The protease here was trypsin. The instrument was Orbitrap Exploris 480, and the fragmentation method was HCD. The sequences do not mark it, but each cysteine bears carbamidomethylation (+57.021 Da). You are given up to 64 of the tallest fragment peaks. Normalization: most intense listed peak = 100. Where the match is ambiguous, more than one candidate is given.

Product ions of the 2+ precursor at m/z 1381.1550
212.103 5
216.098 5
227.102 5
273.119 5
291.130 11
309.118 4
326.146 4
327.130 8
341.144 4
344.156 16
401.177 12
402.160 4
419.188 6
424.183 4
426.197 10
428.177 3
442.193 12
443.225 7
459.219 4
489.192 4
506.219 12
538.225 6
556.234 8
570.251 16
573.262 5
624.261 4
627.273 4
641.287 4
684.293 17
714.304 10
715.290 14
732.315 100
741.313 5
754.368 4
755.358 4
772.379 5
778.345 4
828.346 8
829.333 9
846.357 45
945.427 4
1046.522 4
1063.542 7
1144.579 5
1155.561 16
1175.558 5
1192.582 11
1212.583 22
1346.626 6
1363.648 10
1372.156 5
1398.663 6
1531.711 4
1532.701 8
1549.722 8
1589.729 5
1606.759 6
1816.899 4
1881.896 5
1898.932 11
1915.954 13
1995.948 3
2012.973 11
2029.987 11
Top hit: QSQVSELKYEGNWGPLVNPESQQGS
Confidence: confident, 99%
Other contenders: none found
Formula: C119H181N33O43
Monoisotopic mass: 2760.2991 Da
Error: -1.3 ppm
Matched intensity: 88%
Bond coverage: 15 of 24
From protein: Glycinin G4 (GY4, P02858)
Taxon: Glycine max
Observed mass: 2760.295 Da
Specificity: one end was not made by the enzyme
Marked peaks:
int NP	212.103
b2	216.098
int PE	227.102
y3-H2O	273.119
y3	291.130
b3-H2O	326.146
b3-NH3	327.130
int NPE	341.144
b3	344.156
y4-H2O	401.177
y4-NH3	402.160
y4	419.188
b4-NH3	426.197
int NPES	428.177
int PESQ	442.193
b4	443.225
y5-NH3	489.192
y5	506.219
int PESQQ	570.251
int PESQQG	627.273
b6-H2O	641.287
y7-H2O	714.304
y7-NH3	715.290
y7	732.315
b7-H2O	754.368
b7-NH3	755.358
b7	772.379
y8-H2O	828.346
y8-NH3	829.333
y8	846.357
y9	945.427
b9-NH3	1046.522
b9	1063.542
y11	1155.561
b10-NH3	1175.558
b10	1192.582
y12	1212.583
b12-NH3	1346.626
b12	1363.648
prec-H2O++	1372.156
y13	1398.663
b13-H2O	1531.711
b13-NH3	1532.701
b13	1549.722
b14-NH3	1589.729
b14	1606.759
b16	1816.899
b17-NH3	1898.932
b17	1915.954
b18-NH3	2012.973
b18	2029.987